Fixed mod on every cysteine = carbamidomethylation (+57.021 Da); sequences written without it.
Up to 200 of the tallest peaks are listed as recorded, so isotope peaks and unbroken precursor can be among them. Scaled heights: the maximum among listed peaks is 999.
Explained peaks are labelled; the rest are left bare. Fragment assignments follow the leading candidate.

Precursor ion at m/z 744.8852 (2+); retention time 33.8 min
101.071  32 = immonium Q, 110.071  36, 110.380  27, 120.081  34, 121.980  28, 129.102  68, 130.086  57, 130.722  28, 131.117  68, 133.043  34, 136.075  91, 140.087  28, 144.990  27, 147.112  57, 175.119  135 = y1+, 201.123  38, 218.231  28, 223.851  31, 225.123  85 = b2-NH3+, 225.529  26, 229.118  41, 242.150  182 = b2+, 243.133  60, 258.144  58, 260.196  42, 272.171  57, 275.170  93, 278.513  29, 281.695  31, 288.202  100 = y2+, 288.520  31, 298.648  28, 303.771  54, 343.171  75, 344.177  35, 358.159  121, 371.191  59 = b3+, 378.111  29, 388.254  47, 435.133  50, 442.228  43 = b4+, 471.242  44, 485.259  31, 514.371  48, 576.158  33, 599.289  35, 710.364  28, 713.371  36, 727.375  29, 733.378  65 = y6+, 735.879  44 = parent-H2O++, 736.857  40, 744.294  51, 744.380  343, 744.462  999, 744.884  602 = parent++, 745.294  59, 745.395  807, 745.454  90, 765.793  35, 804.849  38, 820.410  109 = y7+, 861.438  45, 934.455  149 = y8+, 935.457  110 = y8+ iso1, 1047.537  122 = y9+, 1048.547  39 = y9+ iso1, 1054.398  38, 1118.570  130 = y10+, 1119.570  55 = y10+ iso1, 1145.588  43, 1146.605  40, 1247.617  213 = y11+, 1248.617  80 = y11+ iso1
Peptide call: LQEALNSSETQLR
Estimated probability: 0.99
Other contenders: n/a
Elemental formula: C61H105N19O24; Calculated monoisotopic mass: 1487.7580 Da; Precursor mass error: -1.4 ppm; Explained intensity: 34%; Bond coverage: 8 of 12; Source protein: Centromere protein F-like (LOC116305814, A0A6P8IWA4); Measured neutral mass: 1487.756 Da

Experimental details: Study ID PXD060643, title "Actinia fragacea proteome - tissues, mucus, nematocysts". The sample was taken from Actinia fragacea. Experimental condition: material: nematocysts; extract: SDT buffer protein extract, trypsin digest. Proteins were proteolysed with trypsin. Spectra were acquired on Q Exactive HF.